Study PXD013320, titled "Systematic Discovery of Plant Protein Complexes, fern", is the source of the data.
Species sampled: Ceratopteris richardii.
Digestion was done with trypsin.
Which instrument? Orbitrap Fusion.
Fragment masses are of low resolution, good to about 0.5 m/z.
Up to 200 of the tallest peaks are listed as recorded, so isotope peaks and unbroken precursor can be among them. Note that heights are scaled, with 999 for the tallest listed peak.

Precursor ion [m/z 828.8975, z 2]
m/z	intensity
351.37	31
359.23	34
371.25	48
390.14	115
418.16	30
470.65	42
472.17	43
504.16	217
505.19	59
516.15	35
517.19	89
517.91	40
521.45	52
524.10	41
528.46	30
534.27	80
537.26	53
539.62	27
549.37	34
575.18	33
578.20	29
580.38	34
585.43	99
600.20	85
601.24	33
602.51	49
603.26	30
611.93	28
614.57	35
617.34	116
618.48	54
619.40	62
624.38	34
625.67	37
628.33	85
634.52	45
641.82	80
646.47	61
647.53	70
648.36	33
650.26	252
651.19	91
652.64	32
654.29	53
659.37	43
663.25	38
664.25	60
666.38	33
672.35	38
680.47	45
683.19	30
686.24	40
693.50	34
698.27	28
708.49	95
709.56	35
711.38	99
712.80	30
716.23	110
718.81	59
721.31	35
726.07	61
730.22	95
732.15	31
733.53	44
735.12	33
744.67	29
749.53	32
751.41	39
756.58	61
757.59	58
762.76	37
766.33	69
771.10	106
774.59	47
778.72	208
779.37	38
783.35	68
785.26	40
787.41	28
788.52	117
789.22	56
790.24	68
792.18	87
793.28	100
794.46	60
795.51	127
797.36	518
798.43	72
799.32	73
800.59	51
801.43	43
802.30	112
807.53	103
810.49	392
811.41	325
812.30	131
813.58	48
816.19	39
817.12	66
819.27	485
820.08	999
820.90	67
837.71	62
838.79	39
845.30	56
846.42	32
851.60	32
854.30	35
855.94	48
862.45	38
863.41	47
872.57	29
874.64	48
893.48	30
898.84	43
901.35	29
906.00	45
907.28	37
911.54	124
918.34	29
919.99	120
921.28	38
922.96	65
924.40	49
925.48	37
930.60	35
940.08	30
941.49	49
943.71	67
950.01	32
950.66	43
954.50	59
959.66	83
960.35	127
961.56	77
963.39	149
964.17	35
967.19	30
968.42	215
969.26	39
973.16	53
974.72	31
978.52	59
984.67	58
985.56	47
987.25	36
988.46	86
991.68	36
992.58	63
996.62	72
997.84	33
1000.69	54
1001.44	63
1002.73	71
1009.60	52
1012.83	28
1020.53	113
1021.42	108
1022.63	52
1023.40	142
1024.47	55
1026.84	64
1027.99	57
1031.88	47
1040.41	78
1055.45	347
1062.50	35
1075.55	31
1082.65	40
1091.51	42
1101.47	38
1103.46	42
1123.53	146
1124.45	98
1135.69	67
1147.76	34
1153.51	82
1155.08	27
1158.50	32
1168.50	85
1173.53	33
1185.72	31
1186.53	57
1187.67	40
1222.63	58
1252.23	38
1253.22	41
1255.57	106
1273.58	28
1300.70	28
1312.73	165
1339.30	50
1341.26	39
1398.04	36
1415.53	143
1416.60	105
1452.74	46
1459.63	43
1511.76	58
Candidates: {"QLYEYDEVLNSQR": "99%"}
Error: +0.8 ppm; Taxon: Ceratopteris richardii; Observed mass: 1655.780 Da; Order not fixed by the main ion series: Q1-L2, Y3-E4, S11-R13
Fragment matches:
mz,ion
390.14,y3
504.16,y4
505.19,y4 iso1
516.15,b4-H2O
517.19,b4-NH3
534.27,b4
600.20,y5-NH3
601.24,y5-NH3 iso1
617.34,y5
618.48,y5 iso1
708.49,y11++
716.23,y6
812.30,b6
820.08,p-H2O++
960.35,y8
1023.40,b8-NH3
1024.47,b8-NH3 iso1
1040.41,b8
1123.53,y9
1124.45,y9 iso1
1153.51,b9
1415.53,y11
1416.60,y11 iso1